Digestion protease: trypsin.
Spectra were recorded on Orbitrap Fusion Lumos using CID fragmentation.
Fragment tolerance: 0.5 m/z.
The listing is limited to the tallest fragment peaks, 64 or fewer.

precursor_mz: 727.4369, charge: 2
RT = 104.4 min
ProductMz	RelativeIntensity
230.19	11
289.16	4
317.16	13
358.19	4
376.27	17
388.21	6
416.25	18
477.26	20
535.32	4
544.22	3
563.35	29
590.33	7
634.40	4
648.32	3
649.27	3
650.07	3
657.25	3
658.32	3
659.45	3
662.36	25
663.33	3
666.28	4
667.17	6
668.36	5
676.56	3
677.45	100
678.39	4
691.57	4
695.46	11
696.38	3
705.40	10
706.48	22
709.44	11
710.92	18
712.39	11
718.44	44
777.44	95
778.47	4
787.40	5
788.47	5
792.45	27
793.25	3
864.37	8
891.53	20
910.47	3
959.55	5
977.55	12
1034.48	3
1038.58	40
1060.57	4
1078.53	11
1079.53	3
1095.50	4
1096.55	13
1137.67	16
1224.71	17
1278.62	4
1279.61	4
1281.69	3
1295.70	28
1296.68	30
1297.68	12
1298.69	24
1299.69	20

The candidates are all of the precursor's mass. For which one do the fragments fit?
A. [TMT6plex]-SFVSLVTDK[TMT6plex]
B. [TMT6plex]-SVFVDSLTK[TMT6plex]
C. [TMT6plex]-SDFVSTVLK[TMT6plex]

B

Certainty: confident
Matched peaks: 289.16 = a1+; 317.16 = b1+; 358.19 = y1-H2O+; 376.27 = y1+; 416.25 = b2+; 477.26 = y2+; 535.32 = a3+; 563.35 = b3+; 590.33 = y3+; 634.40 = a4+; 659.45 = y4-H2O+; 662.36 = b4+; 663.33 = b4+ isotope; 677.45 = y4+; 678.39 = y4+ isotope; 718.44 = prec-H2O++; 777.44 = b5+; 778.47 = b5+ isotope; 792.45 = y5+; 793.25 = y5+ isotope; 864.37 = b6+; 891.53 = y6+; 959.55 = b7-H2O+; 977.55 = b7+; 1038.58 = y7+; 1060.57 = b8-H2O+; 1078.53 = b8+; 1079.53 = b8+ isotope; 1137.67 = y8+